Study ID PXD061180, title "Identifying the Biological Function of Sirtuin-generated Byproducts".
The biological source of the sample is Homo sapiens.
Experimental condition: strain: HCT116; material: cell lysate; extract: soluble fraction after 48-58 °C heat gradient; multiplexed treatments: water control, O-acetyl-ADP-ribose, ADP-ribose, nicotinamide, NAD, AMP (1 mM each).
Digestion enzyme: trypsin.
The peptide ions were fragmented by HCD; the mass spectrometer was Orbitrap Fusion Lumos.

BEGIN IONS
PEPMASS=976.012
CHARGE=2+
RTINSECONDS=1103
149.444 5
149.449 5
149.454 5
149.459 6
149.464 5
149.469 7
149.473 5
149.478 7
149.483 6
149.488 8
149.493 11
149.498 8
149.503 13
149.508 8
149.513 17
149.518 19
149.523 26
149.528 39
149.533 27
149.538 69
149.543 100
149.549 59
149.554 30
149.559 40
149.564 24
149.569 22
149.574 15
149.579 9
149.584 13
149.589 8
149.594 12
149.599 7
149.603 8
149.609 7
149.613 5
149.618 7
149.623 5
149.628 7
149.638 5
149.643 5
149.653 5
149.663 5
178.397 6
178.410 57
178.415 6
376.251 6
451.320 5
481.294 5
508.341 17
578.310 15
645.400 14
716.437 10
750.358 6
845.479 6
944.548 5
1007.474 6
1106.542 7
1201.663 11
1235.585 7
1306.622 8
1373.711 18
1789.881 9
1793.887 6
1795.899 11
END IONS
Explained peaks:
376.251 → b_1
451.320 → y_1
508.341 → y_2
578.310 → b_3
645.400 → y_3
716.437 → y_4
750.358 → b_5
845.479 → y_5
944.548 → y_6
1007.474 → b_7
1106.542 → b_8
1201.663 → y_8
1235.585 → b_9
1306.622 → b_10
1373.711 → y_10
Best candidate: (tmtpro)-ASN(deam)GDAWVEAHGK(tmtpro)
Posterior probability: 0.90
Modified residues: a TMTpro tag on the N-terminus, deamidation on N3 and a TMTpro tag on K13
Monoisotopic mass: 1950.0092 Da
Explained intensity: 15%
Protein: Stress-70 protein, mitochondrial (HSPA9, P38646)
Residues: 147-159